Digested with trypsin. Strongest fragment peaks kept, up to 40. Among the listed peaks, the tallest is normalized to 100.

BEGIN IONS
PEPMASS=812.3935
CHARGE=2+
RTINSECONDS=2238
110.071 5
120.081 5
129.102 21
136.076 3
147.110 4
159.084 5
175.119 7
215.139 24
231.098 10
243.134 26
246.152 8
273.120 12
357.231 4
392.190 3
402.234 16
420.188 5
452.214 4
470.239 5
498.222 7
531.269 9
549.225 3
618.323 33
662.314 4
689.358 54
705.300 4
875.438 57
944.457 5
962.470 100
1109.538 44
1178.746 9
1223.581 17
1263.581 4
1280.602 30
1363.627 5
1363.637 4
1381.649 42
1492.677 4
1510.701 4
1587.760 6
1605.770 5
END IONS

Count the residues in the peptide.
Its length is 15 residues.

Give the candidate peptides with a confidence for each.
IETGNFSWASEGVAR [confident]

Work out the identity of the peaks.
120.081 imm(F), 175.119 y1, 215.139 a2, 231.098 ET internal, 243.134 b2, 273.120 TGN internal, 420.188 TGNF internal, 498.222 b5-NH3, 618.323 y6, 662.314 b6, 689.358 y7, 875.438 y8, 944.457 y9-H2O, 962.470 y9, 1109.538 y10, 1223.581 y11, 1263.581 y12-NH3, 1280.602 y12, 1363.637 y13-H2O, 1381.649 y13, 1492.677 y14-H2O, 1510.701 y14

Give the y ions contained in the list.
y1, y6, y7, y8, y9, y10, y11, y12, y13 and y14.

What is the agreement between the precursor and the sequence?
The mass error is +2.2 ppm, as the calculated m/z is 812.3917.

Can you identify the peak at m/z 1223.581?
Ion: y11. m/z: 1223.581. Corresponds to the last 11 residues (NFSWASEGVAR), charge 1+.